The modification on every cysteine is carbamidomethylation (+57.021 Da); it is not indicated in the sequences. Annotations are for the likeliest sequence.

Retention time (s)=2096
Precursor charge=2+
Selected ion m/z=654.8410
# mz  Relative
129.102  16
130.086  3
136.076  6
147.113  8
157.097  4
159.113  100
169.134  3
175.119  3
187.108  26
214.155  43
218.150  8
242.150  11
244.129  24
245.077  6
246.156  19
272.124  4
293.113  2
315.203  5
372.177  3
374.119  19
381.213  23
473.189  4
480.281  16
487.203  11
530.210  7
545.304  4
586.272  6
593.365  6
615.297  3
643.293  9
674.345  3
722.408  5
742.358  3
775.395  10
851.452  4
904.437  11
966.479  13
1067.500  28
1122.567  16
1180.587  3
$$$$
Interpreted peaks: 129.102: y1-H2O | 130.086: y1-NH3 | 136.076: imm Y | 147.113: y1 | 157.097: int. VG | 159.113: a2 | 187.108: b2 | 218.150: y2 | 244.129: b3 | 245.077: int. DE | 272.124: int. GVD | 372.177: int. EEI | 374.119: int. DEE | 381.213: y3 | 473.189: int. VDEE | 480.281: y4 | 487.203: int. DEEI | 593.365: y5 | 722.408: y6 | 851.452: y7 | 966.479: y8 | 1122.567: y10
Candidates, best first: {"SVGVDEEIVYAK": "high, 99%"}
Theoretical neutral mass: 1307.6609 Da
Bonds covered: 10 of 11
Species: Homo sapiens
Precursor neutral mass: 1307.667 Da

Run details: This one is from Homo sapiens. The sample: clinical group: histologically normal; time: adult; material: monocytes; extract: basic reversed-phase peptide fractionation; method: basic reversed-phase fractionation, LTQ Orbitrap Elite; fraction: 26. Fragmentation = HCD.